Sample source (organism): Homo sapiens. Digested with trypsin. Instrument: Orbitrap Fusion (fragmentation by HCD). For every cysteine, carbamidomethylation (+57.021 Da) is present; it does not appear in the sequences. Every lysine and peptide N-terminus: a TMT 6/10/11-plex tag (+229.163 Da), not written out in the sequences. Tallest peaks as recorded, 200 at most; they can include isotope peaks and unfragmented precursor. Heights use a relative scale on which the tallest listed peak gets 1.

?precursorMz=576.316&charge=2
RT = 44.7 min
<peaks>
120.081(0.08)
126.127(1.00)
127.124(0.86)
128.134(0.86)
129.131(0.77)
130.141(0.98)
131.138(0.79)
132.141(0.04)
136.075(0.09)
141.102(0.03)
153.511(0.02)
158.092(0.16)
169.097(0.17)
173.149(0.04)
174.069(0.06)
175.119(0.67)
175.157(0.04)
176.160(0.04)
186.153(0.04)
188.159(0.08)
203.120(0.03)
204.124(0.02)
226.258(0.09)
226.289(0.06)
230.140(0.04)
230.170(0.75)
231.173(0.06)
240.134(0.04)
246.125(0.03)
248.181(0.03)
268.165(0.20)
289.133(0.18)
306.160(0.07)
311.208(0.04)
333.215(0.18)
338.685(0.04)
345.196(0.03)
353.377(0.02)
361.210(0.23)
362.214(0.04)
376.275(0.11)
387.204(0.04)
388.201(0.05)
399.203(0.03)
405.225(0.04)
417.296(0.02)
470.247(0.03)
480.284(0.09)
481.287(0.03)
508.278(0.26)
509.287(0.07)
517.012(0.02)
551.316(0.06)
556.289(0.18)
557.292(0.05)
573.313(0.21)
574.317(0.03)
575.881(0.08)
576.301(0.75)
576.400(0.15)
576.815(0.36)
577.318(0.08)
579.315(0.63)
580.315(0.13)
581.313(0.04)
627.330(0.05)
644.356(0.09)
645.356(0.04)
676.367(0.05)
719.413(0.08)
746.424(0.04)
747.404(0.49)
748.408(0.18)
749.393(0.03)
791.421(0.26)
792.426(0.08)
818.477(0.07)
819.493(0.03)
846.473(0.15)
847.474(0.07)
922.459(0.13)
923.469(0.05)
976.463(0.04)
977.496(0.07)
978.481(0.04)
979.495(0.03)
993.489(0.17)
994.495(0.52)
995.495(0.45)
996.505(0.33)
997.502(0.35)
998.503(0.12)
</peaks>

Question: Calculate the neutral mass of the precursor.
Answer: A neutral mass of 1150.617 Da follows from (m/z − 1.00728) × 2.

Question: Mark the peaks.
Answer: 175.12: y1; 306.16: y2; 405.23: y3; 573.31: y5; 644.36: y6; 791.42: y7; 361.21: b1; 508.28: b2; 579.32: b3; 676.37: b4; 747.40: b5; 846.47: b6; 158.09: y1-NH3; 289.13: y2-NH3; 388.20: y3-NH3; 556.29: y5-NH3; 627.33: y6-NH3; 333.22: a1; 480.28: a2; 551.32: a3; 719.41: a5; 818.48: a6; 141.10: internal AP-CO; 169.10: internal AP; 240.13: internal APA; 268.17: internal PAV; 387.20: internal FAPA; 399.20: internal PAVM; 120.08: imm(F); 230.17: whole tag; 126.13: reporter; 127.12: reporter; 128.13: reporter; 129.13: reporter; 130.14: reporter; 131.14: reporter; 132.14: reporter+i; 231.17: whole tag+i; 362.21: b1+i; 481.29: a2+i; 509.29: b2+i; 557.29: y5-NH3+i; 574.32: y5+i; 580.32: b3+i; 645.36: y6+i; 748.41: b5+i; 792.43: y7+i; 847.47: b6+i

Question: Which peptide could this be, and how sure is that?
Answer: MFAPAVMR (0.99)

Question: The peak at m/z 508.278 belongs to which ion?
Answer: m/z 508.278 is b2: the first 2 residues (MF), charge 1+.

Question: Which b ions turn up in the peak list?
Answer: b1, b2, b3, b4, b5 and b6.